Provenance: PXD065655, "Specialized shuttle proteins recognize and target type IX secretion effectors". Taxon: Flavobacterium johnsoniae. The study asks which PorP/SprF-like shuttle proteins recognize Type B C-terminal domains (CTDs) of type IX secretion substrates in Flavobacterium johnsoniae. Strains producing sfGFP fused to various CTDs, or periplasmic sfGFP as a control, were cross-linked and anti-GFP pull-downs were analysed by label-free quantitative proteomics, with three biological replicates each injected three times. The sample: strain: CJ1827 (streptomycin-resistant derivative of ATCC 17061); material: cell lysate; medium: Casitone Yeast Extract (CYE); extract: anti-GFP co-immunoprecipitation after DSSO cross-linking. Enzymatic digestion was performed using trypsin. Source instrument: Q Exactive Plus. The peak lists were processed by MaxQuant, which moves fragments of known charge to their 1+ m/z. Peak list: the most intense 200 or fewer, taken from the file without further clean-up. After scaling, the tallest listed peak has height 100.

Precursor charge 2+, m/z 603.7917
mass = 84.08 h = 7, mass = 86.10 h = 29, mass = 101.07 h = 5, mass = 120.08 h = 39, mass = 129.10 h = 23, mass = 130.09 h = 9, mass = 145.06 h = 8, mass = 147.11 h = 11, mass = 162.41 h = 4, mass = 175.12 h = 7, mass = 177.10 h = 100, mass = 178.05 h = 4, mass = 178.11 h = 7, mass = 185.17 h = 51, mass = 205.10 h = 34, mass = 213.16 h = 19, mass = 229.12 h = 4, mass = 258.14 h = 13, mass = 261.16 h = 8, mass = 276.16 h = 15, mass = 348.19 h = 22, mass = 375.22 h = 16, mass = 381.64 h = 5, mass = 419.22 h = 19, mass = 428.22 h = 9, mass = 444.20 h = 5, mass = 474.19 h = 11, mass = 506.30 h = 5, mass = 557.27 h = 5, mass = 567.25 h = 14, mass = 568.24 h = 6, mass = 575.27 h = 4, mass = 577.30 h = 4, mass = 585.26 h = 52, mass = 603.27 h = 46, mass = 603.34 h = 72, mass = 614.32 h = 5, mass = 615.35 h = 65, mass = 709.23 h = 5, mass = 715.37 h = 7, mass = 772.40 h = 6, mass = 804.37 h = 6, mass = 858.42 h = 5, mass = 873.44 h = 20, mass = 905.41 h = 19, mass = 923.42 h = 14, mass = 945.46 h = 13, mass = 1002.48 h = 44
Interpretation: GFTESANPDLR [fairly confident]
Mods: none; Molecular formula: C51H79N15O19; Calculated monoisotopic mass: 1205.5677 Da; Intensity explained: 31%; Cleavages seen: 5 of 10; Protein's organism: Flavobacterium johnsoniae
Explained peaks: y1 = 175.12 | y5 = 614.32 | y7 = 772.40 | y9 = 1002.48 | b2 = 205.10 | b8 = 804.37 | a2 = 177.10 | L/I immonium = 86.10 | F immonium = 120.08 | a2 isotope = 178.11